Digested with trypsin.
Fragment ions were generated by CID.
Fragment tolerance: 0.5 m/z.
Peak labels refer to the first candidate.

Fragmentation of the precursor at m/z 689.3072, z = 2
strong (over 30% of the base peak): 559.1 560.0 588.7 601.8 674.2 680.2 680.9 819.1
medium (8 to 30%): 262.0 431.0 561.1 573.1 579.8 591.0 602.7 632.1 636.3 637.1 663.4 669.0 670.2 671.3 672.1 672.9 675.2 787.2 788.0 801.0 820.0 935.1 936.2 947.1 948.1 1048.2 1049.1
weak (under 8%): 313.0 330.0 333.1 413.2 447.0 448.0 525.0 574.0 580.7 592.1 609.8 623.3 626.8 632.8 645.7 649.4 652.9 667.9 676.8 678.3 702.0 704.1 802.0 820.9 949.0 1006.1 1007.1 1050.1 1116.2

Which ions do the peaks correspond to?
262.0: y_2 +SR
333.1: y_3 +A
559.1: y_5 +PE
674.2: y_6 +D
787.2: y_7 +L
1048.2: y_9 +TC[+57.0215]
588.7: y_10++ +Q
632.1: y_11++ +S
330.0: b_3 +NSQ
431.0: b_4 +T
591.0: b_5 +C[+57.0215]
704.1: b_6 +L
819.1: b_7 +D
1116.2: b_10 +PEA
579.8: y_10-H2O++
313.0: b_3-NH3
573.1: b_5-H2O
680.2: prec-H2O++
680.9: prec-NH3++
560.0: y_5 isotope
675.2: y_6 isotope
788.0: y_7 isotope
820.0: b_7 isotope

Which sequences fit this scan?
  NSQTC[+57.0215]LDPEASR (confidence 99%)

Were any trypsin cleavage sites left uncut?
No.

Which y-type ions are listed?
y2, y3, y5, y6, y7, y9, y10 and y11.